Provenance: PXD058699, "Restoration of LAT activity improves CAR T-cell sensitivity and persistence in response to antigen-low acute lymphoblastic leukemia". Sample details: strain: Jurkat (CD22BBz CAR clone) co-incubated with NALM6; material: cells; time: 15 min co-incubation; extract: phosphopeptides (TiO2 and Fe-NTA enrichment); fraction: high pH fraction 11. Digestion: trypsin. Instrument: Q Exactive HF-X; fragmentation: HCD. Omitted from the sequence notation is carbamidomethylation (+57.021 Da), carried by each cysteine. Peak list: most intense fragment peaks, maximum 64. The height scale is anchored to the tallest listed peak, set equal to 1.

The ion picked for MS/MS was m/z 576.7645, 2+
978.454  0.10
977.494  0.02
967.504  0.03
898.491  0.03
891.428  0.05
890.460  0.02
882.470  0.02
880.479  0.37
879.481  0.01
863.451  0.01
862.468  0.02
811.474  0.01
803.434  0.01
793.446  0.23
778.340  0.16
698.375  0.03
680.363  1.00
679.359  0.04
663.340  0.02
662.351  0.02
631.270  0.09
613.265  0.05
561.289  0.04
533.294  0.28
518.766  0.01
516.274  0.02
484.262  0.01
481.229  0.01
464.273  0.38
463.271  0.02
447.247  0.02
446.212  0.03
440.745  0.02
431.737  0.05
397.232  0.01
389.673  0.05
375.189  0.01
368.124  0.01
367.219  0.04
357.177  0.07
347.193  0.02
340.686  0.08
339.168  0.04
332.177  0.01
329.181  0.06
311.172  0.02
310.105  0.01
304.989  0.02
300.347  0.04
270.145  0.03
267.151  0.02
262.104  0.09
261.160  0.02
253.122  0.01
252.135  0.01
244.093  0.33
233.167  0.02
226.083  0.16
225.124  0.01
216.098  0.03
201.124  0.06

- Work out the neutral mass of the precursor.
  1151.514 Da; that is (m/z − 1.00728) times 2.

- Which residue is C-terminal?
  R (arginine).

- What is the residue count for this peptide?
  9 amino acid residues.

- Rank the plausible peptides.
  SSSIRT(ph)HER (fairly high, 85%); or SSSIT(ph)RHER (very low, 10%)
The order of two neighbouring residues is in doubt.

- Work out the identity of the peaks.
  201.124 = int SI; 244.093 = b3-H2O; 262.104 = b3; 340.686 = y5-H3PO4++; 347.193 = a4; 357.177 = b4-H2O; 375.189 = b4; 389.673 = y5++; 440.745 = y7-H3PO4++; 446.212 = y6++; 484.262 = y8-H3PO4++; 680.363 = y5-H3PO4; 778.340 = y5; 793.446 = y6-H3PO4; 880.479 = y7-H3PO4; 891.428 = y6; 967.504 = y8-H3PO4; 978.454 = y7